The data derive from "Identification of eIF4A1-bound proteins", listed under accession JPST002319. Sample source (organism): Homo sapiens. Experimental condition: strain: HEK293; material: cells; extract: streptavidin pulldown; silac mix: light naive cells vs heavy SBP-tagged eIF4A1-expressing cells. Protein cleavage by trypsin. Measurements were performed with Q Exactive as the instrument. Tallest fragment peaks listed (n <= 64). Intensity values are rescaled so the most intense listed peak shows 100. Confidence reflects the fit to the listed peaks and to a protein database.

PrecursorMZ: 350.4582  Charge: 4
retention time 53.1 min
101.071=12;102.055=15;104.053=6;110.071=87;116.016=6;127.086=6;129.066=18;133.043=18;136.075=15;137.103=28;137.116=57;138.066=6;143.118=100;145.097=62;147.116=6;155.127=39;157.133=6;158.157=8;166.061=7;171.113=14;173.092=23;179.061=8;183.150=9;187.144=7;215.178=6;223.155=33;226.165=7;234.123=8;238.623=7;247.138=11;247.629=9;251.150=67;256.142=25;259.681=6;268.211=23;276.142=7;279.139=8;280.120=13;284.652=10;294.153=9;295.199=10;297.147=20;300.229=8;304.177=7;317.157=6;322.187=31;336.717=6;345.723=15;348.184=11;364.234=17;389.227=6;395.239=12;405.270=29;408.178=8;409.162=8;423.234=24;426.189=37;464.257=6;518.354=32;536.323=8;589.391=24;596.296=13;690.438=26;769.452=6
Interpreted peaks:
imm. E	102.055
imm. H	110.071
a1	133.043
y1-H2O	137.116
y1	155.127
y4++	259.681
y2	268.211
b2-H2O	279.139
b2-NH3	280.120
y5++	295.199
b2	297.147
internal ALH	322.187
y6-H2O++	336.717
y6++	345.723
internal LHI	364.234
y3	405.270
b3-H2O	408.178
b3-NH3	409.162
internal TALH	423.234
b3	426.189
y4	518.354
y5	589.391
b5	596.296
y6	690.438
Proposed sequence: C[Carbamidomethyl]K[Label:13C(6)15N(2)]ELGITALHIK[Label:13C(6)15N(2)], almost certain
Mods: carbamidomethylation on C1, a heavy SILAC label on K2 and a heavy SILAC label on K12
Elemental formula: C49[13C]12H107N13[15N]4O17S
Theoretical neutral mass: 1397.8036 Da
Intensity explained: 48%
Cleavages seen: 9 of 11
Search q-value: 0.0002
Protein match: Small ribosomal subunit protein uS11 (RPS14, P62263)
Observed mass: 1397.804 Da
Residues the ladder does not order: C1-K2, L4-G5